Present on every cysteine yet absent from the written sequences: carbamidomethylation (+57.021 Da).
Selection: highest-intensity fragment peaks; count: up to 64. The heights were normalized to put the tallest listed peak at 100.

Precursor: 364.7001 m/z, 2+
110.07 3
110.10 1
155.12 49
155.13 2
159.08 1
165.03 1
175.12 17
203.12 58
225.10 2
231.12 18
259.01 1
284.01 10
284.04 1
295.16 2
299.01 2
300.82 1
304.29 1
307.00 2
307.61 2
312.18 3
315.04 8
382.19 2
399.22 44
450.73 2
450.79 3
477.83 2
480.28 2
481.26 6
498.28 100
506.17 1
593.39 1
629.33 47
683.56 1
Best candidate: VMVSHR 0.99
Chemical formula: C30H53N11O8S
Precursor mass error: +7.8 ppm
Share of listed intensity explained: 76%
Backbone bonds with an ion: 5 of 5
Precursor neutral mass: 727.386 Da
Stretches of unproven order: none
Fragment matches: y4+ at 498.28, a2+ at 203.12, y5+ at 629.33, y3+ at 399.22, b2+ at 231.12, y1+ at 175.12, y4-NH3+ at 481.26, y2+ at 312.18, Imm-H at 110.07, y4-H2O+ at 480.28, y3-NH3+ at 382.19, y2-NH3+ at 295.16, internal SH at 225.10

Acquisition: Species: Homo sapiens. Peptide fragmentation: HCD.